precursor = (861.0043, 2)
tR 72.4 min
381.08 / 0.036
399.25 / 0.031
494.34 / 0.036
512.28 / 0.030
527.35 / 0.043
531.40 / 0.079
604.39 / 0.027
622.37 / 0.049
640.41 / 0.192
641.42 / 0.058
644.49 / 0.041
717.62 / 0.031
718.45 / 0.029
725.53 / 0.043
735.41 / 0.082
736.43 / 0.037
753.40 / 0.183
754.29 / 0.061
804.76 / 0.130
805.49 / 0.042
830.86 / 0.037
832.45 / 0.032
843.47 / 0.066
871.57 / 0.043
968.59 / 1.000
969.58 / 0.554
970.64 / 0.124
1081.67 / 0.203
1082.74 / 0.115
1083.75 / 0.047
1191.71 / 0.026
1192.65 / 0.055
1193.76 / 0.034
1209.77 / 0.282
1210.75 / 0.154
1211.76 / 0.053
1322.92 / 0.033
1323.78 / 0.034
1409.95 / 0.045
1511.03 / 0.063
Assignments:
m/z 399.25: b_4
m/z 494.34: b_5-H2O
m/z 512.28: b_5
m/z 531.40: y_4
m/z 622.37: b_6-H2O
m/z 640.41: b_6
m/z 641.42: b_6 isotope
m/z 644.49: y_5
m/z 725.53: a_7
m/z 735.41: b_7-H2O
m/z 753.40: b_7
m/z 754.29: b_7 isotope
m/z 804.76: y_14++
m/z 832.45: b_8-H2O
m/z 871.57: y_7
m/z 968.59: y_8
m/z 969.58: y_8 isotope
m/z 1081.67: y_9
m/z 1082.74: y_9 isotope
m/z 1191.71: y_10-H2O
m/z 1192.65: y_10-NH3
m/z 1193.76: y_10-NH3 isotope
m/z 1209.77: y_10
m/z 1210.75: y_10 isotope
m/z 1322.92: y_11
m/z 1323.78: y_11 isotope
m/z 1409.95: y_12
m/z 1511.03: y_13
Candidate sequences:
1. IPTSIQIPNLIEVQR (99%)
Mods: none | Calculated mass: 1719.9883 Da | Precursor mass error: +3.3 ppm

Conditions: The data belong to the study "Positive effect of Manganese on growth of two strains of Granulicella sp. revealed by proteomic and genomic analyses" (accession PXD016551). The analysed material came from Granulicella sp. The sample: strain: WH15; genome: CP042596; material: cells (cytosolic protein extract); time: day 4 of growth; medium: PSYL5 medium. The digestion used trypsin. The mass spectrometer used was LTQ Orbitrap Velos, with CID as the fragmentation method. Fragment m/z values are accurate only to about 0.5.